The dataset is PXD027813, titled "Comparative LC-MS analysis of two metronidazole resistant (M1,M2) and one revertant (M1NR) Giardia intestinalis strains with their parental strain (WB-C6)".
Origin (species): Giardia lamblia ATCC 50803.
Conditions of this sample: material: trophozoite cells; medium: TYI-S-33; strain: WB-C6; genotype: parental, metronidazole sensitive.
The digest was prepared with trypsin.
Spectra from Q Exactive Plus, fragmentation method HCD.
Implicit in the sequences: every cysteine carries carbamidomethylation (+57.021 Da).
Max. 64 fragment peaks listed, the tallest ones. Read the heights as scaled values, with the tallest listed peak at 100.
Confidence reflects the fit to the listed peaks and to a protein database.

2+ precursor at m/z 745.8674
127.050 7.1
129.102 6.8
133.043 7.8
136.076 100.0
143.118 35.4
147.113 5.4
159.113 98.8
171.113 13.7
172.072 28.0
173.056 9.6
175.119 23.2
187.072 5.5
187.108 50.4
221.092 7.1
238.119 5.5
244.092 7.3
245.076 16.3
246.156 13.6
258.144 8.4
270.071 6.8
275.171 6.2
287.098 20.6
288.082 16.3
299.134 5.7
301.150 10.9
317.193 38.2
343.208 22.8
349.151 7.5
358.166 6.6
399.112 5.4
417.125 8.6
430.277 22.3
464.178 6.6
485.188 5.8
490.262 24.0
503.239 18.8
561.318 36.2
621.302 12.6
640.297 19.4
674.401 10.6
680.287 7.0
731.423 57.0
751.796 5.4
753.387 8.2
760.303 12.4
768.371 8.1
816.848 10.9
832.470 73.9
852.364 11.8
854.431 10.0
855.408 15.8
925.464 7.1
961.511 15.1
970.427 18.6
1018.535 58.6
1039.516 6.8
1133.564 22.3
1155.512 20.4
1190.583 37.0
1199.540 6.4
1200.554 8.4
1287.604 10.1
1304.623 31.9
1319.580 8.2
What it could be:
1. SVNGDGETGLMIAAR (prob. 99%)
Modifications: none; Elemental formula: C60H103N19O23S; Backbone bonds with an ion: 13 of 14; Residues whose order the peaks leave open: S1-V2
Ions assigned:
| m/z | ion |
|---|---|
| 159.113 | a2 |
| 832.470 | y8 |
| 1018.535 | y10 |
| 731.423 | y7 |
| 187.108 | b2 |
| 317.193 | y3 |
| 1190.583 | y12 |
| 561.318 | y5 |
| 1304.623 | y13 |
| 172.072 | int NG |
| 175.119 | y1 |
| 1133.564 | y11 |
| 430.277 | y4 |
| 287.098 | int NGD |
| 961.511 | y9 |
| 246.156 | y2 |
| 760.303 | b8 |
| 301.150 | b3 |
| 674.401 | y6 |
| 1287.604 | y13-NH3 |
| 173.056 | int GD |
| 187.072 | int GE |
Probably mixed in: GIYGQDSFMSQQK (2+), giving y1 147.113, b2 171.113, y2 275.171, y4 490.262, y5 621.302, y6 768.371, y7 855.408, y8 970.427, y10 1155.512